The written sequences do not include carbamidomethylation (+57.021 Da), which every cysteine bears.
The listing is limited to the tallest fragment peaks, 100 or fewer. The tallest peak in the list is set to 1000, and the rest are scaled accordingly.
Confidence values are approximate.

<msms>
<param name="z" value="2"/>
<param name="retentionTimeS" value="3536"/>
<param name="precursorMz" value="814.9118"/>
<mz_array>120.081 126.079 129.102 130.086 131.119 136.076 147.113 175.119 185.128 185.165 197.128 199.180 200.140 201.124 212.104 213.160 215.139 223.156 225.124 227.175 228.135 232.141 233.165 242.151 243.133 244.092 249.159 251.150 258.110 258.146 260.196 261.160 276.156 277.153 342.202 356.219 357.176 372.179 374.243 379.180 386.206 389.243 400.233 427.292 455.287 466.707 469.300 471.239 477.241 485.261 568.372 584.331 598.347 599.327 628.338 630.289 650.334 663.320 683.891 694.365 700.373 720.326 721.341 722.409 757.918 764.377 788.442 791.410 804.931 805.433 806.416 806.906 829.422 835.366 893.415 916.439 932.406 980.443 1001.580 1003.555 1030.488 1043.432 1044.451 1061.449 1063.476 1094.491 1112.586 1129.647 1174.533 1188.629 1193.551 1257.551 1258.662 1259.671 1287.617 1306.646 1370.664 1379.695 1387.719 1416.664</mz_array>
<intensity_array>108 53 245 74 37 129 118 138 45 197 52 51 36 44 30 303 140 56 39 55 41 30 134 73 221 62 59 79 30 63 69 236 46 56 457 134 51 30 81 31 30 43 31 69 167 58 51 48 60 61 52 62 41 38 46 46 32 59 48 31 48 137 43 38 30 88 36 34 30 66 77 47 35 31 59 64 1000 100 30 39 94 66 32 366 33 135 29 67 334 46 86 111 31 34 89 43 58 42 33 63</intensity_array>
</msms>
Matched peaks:
175.119	y1
185.165	a2
213.160	b2
342.202	b3
356.219	int LEI
427.292	a4
455.287	b4
466.707	y8^2
469.300	int LEIL
477.241	y4
485.261	int EILE
568.372	b5
720.326	y6
932.406	y8
1043.432	y9-18
1061.449	y9
1174.533	y10
1287.617	y11
1416.664	y12
Suggested sequence: VLEILEPDNESQSR
Match confidence: 0.99
Modifications: none
Chemical formula: C68H113N19O27
Calculated monoisotopic mass: 1627.8053 Da
Precursor mass error: +2.3 ppm
Intensity explained: 43%
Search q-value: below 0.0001
Observed mass: 1627.809 Da
Order not fixed by the main ion series: V1-L2, P7-D8, N9-E10, S11-S13
Looks chimeric with: LFLYNSETGQVM(ox)GR, 2+, precursor 815.89. Ions: y2 232.141, b2 261.160, b3 374.243, y6 663.320, y7 764.377, y8 893.415, y9 980.443, y10 1094.491, y11 1257.551

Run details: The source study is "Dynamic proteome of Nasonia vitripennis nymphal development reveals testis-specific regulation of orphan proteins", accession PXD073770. Sample organism: Nasonia vitripennis. Protein digestion was performed with trypsin. MS/MS acquired on Q Exactive HF.